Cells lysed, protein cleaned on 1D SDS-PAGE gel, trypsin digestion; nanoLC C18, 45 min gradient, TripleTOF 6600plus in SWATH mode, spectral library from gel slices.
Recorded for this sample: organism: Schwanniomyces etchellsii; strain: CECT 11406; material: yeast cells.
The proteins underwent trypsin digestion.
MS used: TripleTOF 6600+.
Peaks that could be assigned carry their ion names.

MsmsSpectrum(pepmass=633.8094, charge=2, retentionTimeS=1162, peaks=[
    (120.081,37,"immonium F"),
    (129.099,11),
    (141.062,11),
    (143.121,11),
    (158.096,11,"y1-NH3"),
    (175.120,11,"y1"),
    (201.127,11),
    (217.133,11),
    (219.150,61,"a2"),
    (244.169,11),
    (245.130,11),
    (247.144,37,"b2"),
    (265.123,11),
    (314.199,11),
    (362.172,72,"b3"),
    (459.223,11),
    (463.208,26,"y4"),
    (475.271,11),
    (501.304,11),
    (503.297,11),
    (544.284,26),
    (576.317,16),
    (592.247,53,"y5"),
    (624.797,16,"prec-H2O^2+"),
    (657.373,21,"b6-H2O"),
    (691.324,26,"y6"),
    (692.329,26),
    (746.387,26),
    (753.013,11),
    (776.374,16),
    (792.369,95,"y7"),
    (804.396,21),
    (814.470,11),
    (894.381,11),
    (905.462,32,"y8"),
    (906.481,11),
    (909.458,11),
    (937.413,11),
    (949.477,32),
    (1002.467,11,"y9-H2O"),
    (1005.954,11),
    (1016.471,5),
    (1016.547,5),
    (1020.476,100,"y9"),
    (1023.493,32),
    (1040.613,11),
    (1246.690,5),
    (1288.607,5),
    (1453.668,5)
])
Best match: FVDLTVEAGC[Carbamidomethyl]R
ID confidence: 99%
Alternatives: none
Modified residues: carbamidomethylation on C10 | Elemental formula: C54H87N15O18S | Precursor error: -2.5 ppm | Explained intensity: 58% | Cleavages seen: 7 of 10 | Observed mass: 1265.604 Da | Order not shown by the fragments: F1-V2, A8-C10